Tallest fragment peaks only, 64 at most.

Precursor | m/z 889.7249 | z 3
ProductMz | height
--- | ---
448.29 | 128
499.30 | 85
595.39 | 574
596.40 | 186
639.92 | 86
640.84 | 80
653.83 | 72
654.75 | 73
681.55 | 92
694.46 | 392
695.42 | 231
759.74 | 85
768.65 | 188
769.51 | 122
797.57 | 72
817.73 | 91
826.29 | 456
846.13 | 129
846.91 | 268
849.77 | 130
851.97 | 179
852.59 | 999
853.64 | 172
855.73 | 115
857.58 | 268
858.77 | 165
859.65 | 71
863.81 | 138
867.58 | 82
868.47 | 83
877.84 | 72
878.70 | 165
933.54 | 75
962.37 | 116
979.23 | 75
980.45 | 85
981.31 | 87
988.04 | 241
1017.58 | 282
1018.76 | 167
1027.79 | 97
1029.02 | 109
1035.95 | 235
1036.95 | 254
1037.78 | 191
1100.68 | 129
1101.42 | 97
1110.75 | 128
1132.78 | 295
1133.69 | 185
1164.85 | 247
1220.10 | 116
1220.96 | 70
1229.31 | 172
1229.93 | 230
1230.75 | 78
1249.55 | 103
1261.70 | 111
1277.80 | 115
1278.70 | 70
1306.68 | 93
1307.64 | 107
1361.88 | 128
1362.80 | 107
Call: LPEEEFGH[Carbamidomethyl]FYTQDC[Carbamidomethyl]YVFLC[Carbamidomethyl]R (about even)
Peak assignments:
448.29: y3
595.39: y4
694.46: y5
857.58: y6
1017.58: y7
681.55: y10(2+)
933.54: y13(2+)
962.37: y14(2+)
1164.85: y17(2+)
1229.31: y18(2+)
1277.80: y19(2+)
1306.68: b10
653.83: b10(2+)
768.65: b12(2+)
826.29: b13(2+)
1036.95: b16(2+)
1110.75: b17(2+)
596.40: y4 iso1
695.42: y5 iso1
858.77: y6 iso1
1018.76: y7 iso1

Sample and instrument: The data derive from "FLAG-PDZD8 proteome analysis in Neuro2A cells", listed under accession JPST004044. Source species: Mus musculus. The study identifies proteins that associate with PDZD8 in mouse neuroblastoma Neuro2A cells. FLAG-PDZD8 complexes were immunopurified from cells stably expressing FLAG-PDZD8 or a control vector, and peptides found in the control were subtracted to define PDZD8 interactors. Cleavage enzyme: trypsin. Mass spectrometer used: LTQ Orbitrap. Low-resolution MS/MS; allow 0.5 m/z on fragment masses.